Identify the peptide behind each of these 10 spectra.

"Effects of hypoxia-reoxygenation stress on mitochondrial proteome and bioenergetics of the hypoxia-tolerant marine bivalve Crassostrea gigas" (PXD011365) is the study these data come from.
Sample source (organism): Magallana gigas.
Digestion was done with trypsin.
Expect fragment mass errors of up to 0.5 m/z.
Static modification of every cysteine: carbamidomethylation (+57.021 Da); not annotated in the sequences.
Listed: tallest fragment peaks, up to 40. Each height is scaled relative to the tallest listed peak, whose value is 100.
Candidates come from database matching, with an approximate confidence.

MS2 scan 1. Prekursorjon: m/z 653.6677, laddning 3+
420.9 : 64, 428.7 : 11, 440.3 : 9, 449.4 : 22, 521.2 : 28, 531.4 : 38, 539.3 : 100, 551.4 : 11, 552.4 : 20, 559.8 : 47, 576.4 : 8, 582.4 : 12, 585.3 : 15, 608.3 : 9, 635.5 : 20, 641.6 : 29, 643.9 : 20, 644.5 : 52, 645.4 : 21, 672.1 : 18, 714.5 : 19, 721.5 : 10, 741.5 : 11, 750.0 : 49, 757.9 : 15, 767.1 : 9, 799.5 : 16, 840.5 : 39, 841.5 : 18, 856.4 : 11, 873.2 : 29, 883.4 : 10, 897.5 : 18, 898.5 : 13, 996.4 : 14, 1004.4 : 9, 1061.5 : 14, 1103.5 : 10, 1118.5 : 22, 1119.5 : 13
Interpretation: ITFVGVDNKEPSSPESPR (prob. 90%)
Modified residues: none; Theoretical neutral mass: 1957.9745 Da; Matched intensity: 30%
Ion assignments:
585.3 → y(5)+
856.4 → y(8)+
428.7 → y(8)++
672.1 → y(12)++
721.5 → y(13)++
750.0 → y(14)++
799.5 → y(15)++
873.2 → y(16)++
582.4 → y(16)+++
1103.5 → b(10)+
552.4 → b(10)++
644.5 → b(12)++
635.5 → b(12)-H2O++

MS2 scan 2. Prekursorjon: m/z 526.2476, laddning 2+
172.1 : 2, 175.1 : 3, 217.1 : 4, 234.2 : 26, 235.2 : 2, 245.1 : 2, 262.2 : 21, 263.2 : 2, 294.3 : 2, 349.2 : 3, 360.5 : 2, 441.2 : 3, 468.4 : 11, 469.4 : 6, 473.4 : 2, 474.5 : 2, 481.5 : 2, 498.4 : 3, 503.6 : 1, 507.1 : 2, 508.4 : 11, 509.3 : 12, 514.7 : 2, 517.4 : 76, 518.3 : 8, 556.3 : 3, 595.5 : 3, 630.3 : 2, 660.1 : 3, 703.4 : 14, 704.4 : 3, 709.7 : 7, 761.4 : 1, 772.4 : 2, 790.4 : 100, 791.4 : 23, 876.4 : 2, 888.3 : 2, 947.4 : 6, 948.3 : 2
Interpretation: NFSFDFFK (prob. 99%)
Modified residues: none; Theoretical neutral mass: 1050.4811 Da; Matched intensity: 72%
Ion assignments:
441.2 → y(3)+
556.3 → y(4)+
703.4 → y(5)+
790.4 → y(6)+
262.2 → b(2)+
349.2 → b(3)+
245.1 → b(2)-NH3+
234.2 → a(2)+
517.4 → precursor-H2O++
704.4 → y(5)+ 13C
791.4 → y(6)+ 13C

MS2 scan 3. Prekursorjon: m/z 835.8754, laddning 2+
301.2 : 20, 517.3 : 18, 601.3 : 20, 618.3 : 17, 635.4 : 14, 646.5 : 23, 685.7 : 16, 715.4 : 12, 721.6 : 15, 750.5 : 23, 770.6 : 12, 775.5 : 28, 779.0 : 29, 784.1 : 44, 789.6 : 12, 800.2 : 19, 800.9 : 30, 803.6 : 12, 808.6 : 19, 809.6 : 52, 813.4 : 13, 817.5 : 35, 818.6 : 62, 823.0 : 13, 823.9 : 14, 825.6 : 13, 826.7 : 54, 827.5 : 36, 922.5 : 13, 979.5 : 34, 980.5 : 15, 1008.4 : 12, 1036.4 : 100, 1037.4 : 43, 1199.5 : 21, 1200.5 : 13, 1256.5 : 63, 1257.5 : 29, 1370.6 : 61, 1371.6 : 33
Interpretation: NWNGYGGFEELQEK (prob. 99%)
Modified residues: none; Theoretical neutral mass: 1669.7372 Da; Matched intensity: 58%
Ion assignments:
517.3 → y(4)+
646.5 → y(5)+
775.5 → y(6)+
922.5 → y(7)+
979.5 → y(8)+
1036.4 → y(9)+
1199.5 → y(10)+
1256.5 → y(11)+
1370.6 → y(12)+
779.0 → y(13)++
301.2 → b(2)+
635.4 → b(5)+
618.3 → b(5)-NH3+
1008.4 → b(9)-NH3+
826.7 → precursor-H2O++
980.5 → y(8)+ 13C
1037.4 → y(9)+ 13C
1200.5 → y(10)+ 13C
1257.5 → y(11)+ 13C
1371.6 → y(12)+ 13C

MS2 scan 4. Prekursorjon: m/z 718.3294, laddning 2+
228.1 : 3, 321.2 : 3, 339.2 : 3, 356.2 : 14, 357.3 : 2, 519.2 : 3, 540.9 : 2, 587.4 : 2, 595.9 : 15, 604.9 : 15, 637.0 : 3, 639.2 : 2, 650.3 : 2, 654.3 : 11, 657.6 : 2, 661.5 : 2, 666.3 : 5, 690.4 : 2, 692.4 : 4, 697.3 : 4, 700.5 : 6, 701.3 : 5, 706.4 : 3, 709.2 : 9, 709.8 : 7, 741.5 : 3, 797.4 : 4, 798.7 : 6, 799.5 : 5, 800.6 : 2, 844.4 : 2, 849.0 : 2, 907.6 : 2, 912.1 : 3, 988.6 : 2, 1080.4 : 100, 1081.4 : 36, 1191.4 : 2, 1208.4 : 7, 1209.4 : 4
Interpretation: NLQPADFMEENK (prob. 99%)
Modified residues: none; Theoretical neutral mass: 1434.6449 Da; Matched intensity: 73%; Protein: CUB and sushi domain-containing protein 1 (CGI_10011253, K1REE8); Protein positions: 161-172
Ion assignments:
519.2 → y(4)+
650.3 → y(5)+
797.4 → y(6)+
912.1 → y(7)+
1080.4 → y(9)+
540.9 → y(9)++
1208.4 → y(10)+
604.9 → y(10)++
228.1 → b(2)+
356.2 → b(3)+
639.2 → b(6)+
1191.4 → y(10)-NH3+
595.9 → y(10)-H2O++
339.2 → b(3)-NH3+
709.2 → precursor-H2O++
357.3 → b(3)+ 13C
1081.4 → y(9)+ 13C
1209.4 → y(10)+ 13C

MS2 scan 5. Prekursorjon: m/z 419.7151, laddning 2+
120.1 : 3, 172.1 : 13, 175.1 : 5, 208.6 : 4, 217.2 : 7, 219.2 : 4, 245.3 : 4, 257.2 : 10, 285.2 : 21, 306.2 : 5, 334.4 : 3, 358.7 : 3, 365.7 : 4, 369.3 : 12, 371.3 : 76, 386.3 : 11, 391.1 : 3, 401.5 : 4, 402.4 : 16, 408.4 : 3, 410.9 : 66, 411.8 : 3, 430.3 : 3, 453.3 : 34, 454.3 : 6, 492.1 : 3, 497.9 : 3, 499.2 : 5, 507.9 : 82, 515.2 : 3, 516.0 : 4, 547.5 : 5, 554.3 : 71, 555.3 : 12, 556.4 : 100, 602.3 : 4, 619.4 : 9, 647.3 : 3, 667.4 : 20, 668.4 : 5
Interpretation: GNITFMR (prob. 99%)
Modified residues: none; Theoretical neutral mass: 837.4167 Da; Matched intensity: 46%
Ion assignments:
175.1 → y(1)+
306.2 → y(2)+
453.3 → y(3)+
554.3 → y(4)+
667.4 → y(5)+
334.4 → y(5)++
172.1 → b(2)+
285.2 → b(3)+
386.3 → b(4)+
369.3 → b(4)-NH3+
647.3 → b(6)-NH3+
257.2 → a(3)+
410.9 → precursor-H2O++
120.1 → imm(F)
454.3 → y(3)+ 13C
555.3 → y(4)+ 13C
668.4 → y(5)+ 13C

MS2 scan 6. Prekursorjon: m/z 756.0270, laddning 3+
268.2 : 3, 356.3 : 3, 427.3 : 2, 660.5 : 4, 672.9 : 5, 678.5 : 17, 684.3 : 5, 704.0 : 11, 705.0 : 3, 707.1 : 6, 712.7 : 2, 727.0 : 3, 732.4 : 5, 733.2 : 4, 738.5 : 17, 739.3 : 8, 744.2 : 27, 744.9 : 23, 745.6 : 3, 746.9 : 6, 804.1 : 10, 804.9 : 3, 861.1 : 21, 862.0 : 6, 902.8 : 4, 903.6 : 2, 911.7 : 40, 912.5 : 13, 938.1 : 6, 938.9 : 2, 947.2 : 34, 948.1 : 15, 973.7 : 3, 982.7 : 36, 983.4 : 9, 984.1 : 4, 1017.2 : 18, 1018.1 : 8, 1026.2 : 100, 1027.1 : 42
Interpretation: SQSAATNSLSNSETEAGSVNRR (prob. 90%)
Modified residues: none; Theoretical neutral mass: 2265.0581 Da; Matched intensity: 55%; Protein: Dehydrogenase/reductase SDR family member 13 (CGI_10018894, K1Q5M4); Protein positions: 161-182
Ion assignments:
704.0 → y(13)++
804.1 → y(15)++
861.1 → y(16)++
947.2 → y(18)++
982.7 → y(19)++
1026.2 → y(20)++
938.1 → y(18)-H2O++
1017.2 → y(20)-H2O++
678.5 → y(20)-H2O+++
911.7 → y(17)++ or b(19)++

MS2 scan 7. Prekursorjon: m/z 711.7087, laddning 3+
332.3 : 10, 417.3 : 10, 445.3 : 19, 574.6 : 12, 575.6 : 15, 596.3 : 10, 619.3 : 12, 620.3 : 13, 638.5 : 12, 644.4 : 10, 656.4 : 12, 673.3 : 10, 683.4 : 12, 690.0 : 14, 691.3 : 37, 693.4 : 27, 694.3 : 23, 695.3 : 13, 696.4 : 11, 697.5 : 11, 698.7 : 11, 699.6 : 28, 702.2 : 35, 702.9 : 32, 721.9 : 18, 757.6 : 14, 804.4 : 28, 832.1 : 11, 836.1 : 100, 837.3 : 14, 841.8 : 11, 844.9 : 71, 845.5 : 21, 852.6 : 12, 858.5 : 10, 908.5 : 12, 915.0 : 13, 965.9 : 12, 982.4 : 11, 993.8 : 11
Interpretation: LAFLPPEPTYSLIADEAGTK (prob. 90%)
Modified residues: none; Theoretical neutral mass: 2132.1041 Da; Matched intensity: 48%; Protein: palmitoyl-protein hydrolase (A0A8W8I4F8); Protein positions: 26-45
Ion assignments:
620.3 → y(6)+
691.3 → y(7)+
804.4 → y(8)+
683.4 → y(13)++
844.9 → y(16)++
332.3 → b(3)+
445.3 → b(4)+
721.9 → b(13)++
757.6 → b(14)++
915.0 → b(17)++
673.3 → y(7)-H2O+
836.1 → y(16)-H2O++
656.4 → b(12)-H2O++
417.3 → a(4)+

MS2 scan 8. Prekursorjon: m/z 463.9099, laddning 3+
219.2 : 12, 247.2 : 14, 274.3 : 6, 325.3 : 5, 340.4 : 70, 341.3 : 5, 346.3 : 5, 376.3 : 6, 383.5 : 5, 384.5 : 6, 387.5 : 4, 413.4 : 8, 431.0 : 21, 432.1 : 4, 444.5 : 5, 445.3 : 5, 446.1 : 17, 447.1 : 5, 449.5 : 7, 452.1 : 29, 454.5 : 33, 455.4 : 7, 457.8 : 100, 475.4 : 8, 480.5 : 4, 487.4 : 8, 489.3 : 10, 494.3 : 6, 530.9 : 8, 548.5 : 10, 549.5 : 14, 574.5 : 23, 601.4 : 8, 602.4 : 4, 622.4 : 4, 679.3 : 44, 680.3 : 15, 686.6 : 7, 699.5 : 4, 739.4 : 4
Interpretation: LNNAPGSNFVSAAK (prob. 90%)
Modified residues: none; Theoretical neutral mass: 1388.7048 Da; Matched intensity: 8%
Ion assignments:
376.3 → y(4)+
475.4 → y(5)+
489.3 → y(10)++
413.4 → b(4)+
549.5 → b(6)-H2O+

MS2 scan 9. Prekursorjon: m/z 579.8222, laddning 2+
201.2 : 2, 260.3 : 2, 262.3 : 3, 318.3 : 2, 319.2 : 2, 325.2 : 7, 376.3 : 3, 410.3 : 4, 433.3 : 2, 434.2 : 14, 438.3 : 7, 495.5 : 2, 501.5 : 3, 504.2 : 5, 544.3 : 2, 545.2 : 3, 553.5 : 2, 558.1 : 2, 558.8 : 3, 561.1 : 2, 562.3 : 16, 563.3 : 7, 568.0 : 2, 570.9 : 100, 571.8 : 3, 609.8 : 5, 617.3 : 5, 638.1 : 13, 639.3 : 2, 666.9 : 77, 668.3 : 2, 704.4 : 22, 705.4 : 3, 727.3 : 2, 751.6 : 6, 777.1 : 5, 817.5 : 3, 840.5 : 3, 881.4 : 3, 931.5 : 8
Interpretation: QVNLSLEDLK (prob. 99%)
Modified residues: none; Theoretical neutral mass: 1157.6292 Da; Matched intensity: 45%
Ion assignments:
260.3 → y(2)+
504.2 → y(4)+
617.3 → y(5)+
704.4 → y(6)+
817.5 → y(7)+
931.5 → y(8)+
325.2 → b(3)-NH3+
438.3 → b(4)-NH3+
881.4 → b(8)-H2O+
570.9 → precursor-H2O++
705.4 → y(6)+ 13C

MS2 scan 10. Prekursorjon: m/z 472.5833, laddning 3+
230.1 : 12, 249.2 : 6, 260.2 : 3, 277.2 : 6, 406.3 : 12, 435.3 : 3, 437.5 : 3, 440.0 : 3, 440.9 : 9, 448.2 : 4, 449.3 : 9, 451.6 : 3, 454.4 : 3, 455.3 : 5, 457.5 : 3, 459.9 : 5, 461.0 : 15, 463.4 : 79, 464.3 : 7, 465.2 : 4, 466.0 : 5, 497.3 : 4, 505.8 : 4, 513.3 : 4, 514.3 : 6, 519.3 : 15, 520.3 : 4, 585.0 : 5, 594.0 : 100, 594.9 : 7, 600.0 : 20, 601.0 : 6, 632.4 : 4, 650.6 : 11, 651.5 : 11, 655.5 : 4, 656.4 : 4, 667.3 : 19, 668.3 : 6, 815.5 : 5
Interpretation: NDPKAEELLSTAK (prob. 99%)
Modified residues: none; Theoretical neutral mass: 1414.7304 Da; Matched intensity: 42%
Ion assignments:
406.3 → y(4)+
519.3 → y(5)+
632.4 → y(6)+
594.0 → y(11)++
230.1 → b(2)+
455.3 → b(4)+
449.3 → b(8)++
505.8 → b(9)++
600.0 → b(11)++
520.3 → y(5)+ 13C